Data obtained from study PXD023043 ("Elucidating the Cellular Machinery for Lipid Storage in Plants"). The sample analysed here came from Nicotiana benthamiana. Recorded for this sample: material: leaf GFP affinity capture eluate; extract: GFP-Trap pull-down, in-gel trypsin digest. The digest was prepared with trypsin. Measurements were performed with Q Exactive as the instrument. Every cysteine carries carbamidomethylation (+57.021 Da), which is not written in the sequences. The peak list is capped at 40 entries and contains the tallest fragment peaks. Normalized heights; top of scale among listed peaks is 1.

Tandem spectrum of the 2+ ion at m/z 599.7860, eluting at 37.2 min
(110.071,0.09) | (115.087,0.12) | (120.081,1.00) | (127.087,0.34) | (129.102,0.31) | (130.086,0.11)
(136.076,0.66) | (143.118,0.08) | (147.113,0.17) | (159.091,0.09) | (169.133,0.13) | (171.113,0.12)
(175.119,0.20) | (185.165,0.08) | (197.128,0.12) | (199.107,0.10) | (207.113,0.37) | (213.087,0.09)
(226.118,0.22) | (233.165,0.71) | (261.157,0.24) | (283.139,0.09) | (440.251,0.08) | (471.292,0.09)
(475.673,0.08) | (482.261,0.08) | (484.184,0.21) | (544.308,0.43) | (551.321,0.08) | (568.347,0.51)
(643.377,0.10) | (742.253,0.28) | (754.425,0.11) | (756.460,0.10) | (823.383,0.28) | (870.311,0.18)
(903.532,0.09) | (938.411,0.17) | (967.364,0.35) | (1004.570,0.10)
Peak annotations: y1 +K 147.113, y4 +FTS 482.261, y7 +PDE 823.383, y8 +D 938.411, b2 +FI 261.157, y1-18 129.102, y1-17 130.086, a2 233.165, imm. F 120.081
Proposed peptide: FIDPDEFTSK
Assignment confidence: 90%
PTMs: none
Molecular formula: C55H79N11O19
Explained intensity: 35%
Bonds covered: 4 of 9
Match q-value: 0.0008
Measured neutral mass: 1197.557 Da
Residues the ladder does not order: F1-I2, P4-E6, F7-S9